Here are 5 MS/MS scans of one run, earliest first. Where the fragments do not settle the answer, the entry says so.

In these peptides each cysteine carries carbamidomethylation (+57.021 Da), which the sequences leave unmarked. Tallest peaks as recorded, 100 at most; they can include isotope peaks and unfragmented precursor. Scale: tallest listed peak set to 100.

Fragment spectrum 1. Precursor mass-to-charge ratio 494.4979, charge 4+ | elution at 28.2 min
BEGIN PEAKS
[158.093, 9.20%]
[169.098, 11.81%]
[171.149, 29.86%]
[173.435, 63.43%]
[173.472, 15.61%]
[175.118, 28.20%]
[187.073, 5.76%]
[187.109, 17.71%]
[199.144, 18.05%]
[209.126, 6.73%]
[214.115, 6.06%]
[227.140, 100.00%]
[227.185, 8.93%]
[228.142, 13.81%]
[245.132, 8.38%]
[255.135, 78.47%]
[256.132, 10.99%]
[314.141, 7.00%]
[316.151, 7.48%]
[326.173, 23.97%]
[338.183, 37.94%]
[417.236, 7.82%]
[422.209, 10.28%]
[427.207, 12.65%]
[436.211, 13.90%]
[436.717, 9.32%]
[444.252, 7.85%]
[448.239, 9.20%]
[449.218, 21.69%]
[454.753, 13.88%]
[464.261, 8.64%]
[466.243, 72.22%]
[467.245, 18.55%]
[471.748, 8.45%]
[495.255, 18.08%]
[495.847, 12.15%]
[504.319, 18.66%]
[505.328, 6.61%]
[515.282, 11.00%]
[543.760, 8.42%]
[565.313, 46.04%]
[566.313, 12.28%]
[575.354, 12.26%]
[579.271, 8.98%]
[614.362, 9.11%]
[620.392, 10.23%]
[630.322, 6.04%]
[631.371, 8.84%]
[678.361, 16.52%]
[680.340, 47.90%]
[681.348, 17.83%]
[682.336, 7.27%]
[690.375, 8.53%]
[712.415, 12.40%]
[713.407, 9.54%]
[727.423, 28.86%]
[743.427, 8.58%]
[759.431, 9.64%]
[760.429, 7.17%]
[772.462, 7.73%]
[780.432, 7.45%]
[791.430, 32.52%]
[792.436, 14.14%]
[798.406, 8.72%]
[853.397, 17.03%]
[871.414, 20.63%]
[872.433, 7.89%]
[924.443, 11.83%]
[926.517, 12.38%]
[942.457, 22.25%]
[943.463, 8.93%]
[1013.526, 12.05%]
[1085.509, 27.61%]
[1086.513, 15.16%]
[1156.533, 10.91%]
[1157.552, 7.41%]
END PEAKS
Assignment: EVTPAWRPN(+0.98)GSVDVQYR (90%)
Theoretical neutral mass: 1973.9595 Da
Precursor mass error: +1.5 ppm
Bond coverage: 5 of 16
Explained peaks:
158.093,y1-NH3+
175.118,y1+
338.183,y2+
449.218,y3-NH3+
466.243,y3+
467.245,y3+ isotope
565.313,y4+
566.313,y4+ isotope
680.340,y5+
681.348,y5+ isotope

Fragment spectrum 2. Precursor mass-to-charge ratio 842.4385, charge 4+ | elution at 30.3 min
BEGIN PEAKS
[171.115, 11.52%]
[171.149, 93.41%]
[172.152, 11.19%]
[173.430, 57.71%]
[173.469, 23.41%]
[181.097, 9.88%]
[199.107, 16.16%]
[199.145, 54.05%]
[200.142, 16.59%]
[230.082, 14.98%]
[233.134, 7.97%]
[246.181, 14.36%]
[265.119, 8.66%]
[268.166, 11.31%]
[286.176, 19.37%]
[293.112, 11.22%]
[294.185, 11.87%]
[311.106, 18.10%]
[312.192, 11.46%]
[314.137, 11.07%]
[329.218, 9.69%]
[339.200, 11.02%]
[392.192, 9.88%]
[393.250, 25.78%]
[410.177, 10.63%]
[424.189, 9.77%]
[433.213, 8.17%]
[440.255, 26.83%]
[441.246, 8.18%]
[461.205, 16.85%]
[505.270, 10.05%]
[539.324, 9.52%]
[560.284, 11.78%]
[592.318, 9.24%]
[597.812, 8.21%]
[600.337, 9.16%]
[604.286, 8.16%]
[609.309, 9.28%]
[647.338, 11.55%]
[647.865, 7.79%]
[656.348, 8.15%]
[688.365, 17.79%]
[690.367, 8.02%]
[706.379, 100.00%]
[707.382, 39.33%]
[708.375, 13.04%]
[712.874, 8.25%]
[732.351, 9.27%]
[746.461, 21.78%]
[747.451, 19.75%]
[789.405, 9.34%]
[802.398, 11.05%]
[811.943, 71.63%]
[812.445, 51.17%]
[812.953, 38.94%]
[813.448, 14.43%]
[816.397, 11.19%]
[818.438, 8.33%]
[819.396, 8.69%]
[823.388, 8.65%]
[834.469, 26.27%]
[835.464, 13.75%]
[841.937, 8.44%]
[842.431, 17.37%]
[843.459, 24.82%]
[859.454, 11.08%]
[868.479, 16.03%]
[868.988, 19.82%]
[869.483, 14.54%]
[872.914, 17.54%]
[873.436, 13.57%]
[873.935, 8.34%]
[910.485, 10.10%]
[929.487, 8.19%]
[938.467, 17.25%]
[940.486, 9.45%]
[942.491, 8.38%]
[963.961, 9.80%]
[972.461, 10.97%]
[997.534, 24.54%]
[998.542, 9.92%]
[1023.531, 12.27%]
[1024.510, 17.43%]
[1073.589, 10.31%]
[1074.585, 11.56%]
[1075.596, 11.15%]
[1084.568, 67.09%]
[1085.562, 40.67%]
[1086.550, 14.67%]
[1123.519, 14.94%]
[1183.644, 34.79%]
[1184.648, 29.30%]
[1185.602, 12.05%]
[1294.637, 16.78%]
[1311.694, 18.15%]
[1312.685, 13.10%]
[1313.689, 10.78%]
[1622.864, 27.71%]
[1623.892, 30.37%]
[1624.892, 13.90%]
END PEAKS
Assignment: VVSAKDSN(+0.98)KYEVYM(+15.99)LPTLQVSYKPTDFVK (70%); alternatively VVSAKDSNKYEVYM(+15.99)LPTLQVSYKPTDFVK via the M+1 peak (25%)
The extra dalton could be deamidation or an isotope peak.
Explained peaks (first sequence):
171.149,a2+
172.152,a2+ isotope
181.097,PT-H2O internal
199.107,PT internal
199.145,b2+
246.181,y2+
265.119,YE-CO internal
268.166,b3-H2O+
286.176,b3+
293.112,YE internal
311.106,YM(+15.99) internal
312.192,LPT internal
314.137,PTD internal
339.200,b4-H2O+
393.250,y3+
410.177,VYM(+15.99) internal
424.189,YM(+15.99)L internal
461.205,PTDF internal
592.318,y10++
600.337,b6+
647.338,y11-H2O++
656.348,y11++
688.365,y6-H2O+
706.379,y6+
707.382,y6+ isotope
802.398,b8+
811.943,y14++
812.445,y14++ isotope
812.953,y14++ 2nd isotope
813.448,y14++ 3rd isotope
816.397,b14++
834.469,y7+
842.431,parent++++
868.479,y15++
868.988,y15++ isotope
869.483,y15++ 2nd isotope
872.914,b15++
997.534,y8+
998.542,y8+ isotope
1023.531,y17++
1084.568,y9+
1183.644,y10+
1184.648,y10+ isotope
1185.602,b21++
1311.694,y11+
1622.864,y14+

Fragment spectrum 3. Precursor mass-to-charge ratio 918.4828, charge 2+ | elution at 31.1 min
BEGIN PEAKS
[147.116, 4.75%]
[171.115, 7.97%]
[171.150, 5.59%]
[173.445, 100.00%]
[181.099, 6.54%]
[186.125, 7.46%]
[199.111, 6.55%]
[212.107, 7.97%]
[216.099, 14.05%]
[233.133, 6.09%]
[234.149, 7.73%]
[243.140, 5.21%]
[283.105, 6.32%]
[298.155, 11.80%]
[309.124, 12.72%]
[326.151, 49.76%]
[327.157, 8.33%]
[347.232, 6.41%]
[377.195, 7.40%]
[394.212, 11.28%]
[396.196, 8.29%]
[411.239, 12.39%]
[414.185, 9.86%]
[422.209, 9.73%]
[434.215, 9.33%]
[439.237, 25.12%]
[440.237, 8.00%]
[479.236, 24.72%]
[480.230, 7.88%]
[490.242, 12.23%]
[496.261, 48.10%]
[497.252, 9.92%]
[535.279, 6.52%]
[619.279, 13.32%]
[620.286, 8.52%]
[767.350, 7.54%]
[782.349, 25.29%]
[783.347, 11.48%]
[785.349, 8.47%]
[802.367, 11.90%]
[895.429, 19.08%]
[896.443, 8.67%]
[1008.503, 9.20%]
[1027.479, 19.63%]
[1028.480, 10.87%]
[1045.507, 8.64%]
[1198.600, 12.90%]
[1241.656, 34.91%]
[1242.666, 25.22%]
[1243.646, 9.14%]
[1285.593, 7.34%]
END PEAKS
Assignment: (+26.02)-QGNLGVPTYQEYIISK (40%)
Explained peaks:
147.116,y1+
212.107,b2+
234.149,y2+
298.155,a3+
309.124,b3-NH3+
326.151,b3+
327.157,b3+ isotope
347.232,y3+
411.239,a4+
422.209,b4-NH3+
439.237,b4+
440.237,b4+ isotope
479.236,b5-NH3+
496.261,b5+
619.279,PTYQE internal
620.286,PTYQE internal isotope
782.349,PTYQEY internal
783.347,PTYQEY internal isotope
1241.656,y10+
1242.666,y10+ isotope

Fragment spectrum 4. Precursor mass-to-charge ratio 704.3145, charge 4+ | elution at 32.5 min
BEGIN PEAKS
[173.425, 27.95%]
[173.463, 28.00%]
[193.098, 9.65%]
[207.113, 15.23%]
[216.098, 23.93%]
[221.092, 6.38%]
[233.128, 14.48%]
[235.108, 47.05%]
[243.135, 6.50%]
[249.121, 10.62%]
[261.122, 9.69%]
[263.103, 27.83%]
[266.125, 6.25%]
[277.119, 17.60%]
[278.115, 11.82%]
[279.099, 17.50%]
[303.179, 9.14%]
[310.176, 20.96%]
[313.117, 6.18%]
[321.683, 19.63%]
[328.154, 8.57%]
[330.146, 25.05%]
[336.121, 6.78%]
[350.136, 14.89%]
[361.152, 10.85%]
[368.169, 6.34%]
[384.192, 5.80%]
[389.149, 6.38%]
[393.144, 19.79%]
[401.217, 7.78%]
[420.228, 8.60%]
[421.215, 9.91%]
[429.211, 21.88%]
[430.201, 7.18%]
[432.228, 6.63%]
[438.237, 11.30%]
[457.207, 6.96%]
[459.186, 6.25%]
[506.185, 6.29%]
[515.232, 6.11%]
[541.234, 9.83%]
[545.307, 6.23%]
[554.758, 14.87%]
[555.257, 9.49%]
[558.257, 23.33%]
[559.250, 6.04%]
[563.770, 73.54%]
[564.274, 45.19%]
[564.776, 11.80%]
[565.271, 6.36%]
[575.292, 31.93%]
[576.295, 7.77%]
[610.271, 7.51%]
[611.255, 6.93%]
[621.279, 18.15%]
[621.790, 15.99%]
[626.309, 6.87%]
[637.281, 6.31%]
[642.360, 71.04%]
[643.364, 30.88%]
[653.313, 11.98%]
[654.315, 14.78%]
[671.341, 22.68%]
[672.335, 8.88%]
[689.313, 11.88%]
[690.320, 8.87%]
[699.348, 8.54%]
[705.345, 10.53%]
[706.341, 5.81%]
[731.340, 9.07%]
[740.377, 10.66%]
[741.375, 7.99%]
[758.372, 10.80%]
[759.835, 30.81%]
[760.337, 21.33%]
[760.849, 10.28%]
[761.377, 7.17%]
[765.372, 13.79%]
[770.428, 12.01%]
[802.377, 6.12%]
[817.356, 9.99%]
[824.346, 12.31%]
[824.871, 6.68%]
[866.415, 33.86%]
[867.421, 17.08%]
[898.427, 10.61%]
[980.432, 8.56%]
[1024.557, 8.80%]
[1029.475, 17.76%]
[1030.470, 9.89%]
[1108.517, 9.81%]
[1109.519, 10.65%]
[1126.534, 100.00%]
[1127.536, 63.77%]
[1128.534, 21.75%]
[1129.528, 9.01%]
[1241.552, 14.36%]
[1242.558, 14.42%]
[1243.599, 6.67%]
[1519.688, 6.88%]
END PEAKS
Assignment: TNNVELSFDFEGGYDPYTW(+3.99)HQYK (90%)
Theoretical neutral mass: 2813.2245 Da
Precursor mass error: +1.5 ppm
Bond coverage: 18 of 22
Explained peaks:
193.098,GY-CO internal
207.113,SF-CO internal
216.098,b2+
221.092,GY internal
233.128,PY-CO internal
235.108,SF internal
243.135,EL internal
249.121,FE-CO internal
261.122,PY internal
263.103,FD internal
266.125,HQ internal
277.119,FE internal
278.115,GGY internal
279.099,YD internal
310.176,y2+
313.117,b3-NH3+
330.146,b3+
336.121,GYD internal
350.136,SFD internal
401.217,a4+
420.228,y3-H2O+
421.215,y3-NH3+
429.211,b4+
438.237,y3+
457.207,NNVE internal
541.234,b5-NH3+
554.758,y8-H2O++
555.257,y8-H2O++ isotope
558.257,b5+
563.770,y8++
564.274,y8++ isotope
564.776,y8++ 2nd isotope
575.292,y4+
576.295,y4+ isotope
621.279,y9++
637.281,y15+++
653.313,b6-H2O+
654.315,b6-NH3+
671.341,b6+
731.340,y11++
758.372,b7+
759.835,y12++
760.337,y12++ isotope
765.372,y5+
824.346,y13++
866.415,y6+
867.421,y6+ isotope
1029.475,y7+
1030.470,y7+ isotope
1108.517,y8-H2O+
1109.519,y8-NH3+
1126.534,y8+
1127.536,y8+ isotope
1128.534,y8+ 2nd isotope
1129.528,y8+ 3rd isotope
1241.552,y9+
1242.558,y9+ isotope

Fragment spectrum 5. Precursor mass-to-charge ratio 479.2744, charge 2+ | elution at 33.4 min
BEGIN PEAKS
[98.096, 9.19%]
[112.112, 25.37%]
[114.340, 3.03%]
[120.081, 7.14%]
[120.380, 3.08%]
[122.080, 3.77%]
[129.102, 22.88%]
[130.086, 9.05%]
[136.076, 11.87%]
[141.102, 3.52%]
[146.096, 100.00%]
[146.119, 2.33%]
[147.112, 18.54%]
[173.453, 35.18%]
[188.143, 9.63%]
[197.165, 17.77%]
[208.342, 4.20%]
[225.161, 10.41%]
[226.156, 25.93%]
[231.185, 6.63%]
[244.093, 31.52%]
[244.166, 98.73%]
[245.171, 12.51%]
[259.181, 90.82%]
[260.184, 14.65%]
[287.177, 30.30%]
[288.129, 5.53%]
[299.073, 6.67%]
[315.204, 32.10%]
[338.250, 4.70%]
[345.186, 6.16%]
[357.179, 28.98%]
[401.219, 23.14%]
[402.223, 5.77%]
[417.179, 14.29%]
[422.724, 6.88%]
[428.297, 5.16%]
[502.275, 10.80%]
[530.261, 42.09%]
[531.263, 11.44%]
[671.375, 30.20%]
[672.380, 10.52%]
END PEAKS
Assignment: (+26.02)-IFNEIAPK (90%)
Theoretical neutral mass: 956.5331 Da
Precursor mass error: +1.2 ppm
Bond coverage: 6 of 7
Explained peaks:
112.112,a1+
120.081,imm F
129.102,y1-H2O+
130.086,y1-NH3+
147.112,y1+
226.156,y2-H2O+
244.093,NE internal
244.166,y2+
245.171,y2+ isotope
259.181,a2+
260.184,a2+ isotope
287.177,b2+
315.204,y3+
357.179,NEI internal
401.219,b3+
402.223,b3+ isotope
530.261,b4+
531.263,b4+ isotope
671.375,y6+
672.380,y6+ isotope

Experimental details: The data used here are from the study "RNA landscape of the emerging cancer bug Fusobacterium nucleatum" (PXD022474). Species of origin: Fusobacterium nucleatum subsp. nucleatum ATCC 23726. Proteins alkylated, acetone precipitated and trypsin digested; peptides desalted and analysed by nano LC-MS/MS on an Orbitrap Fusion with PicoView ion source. Sample conditions: strain: ATCC 23726. Protein digestion was performed with trypsin. The peptide ions were fragmented by HCD; the mass spectrometer was Orbitrap Fusion.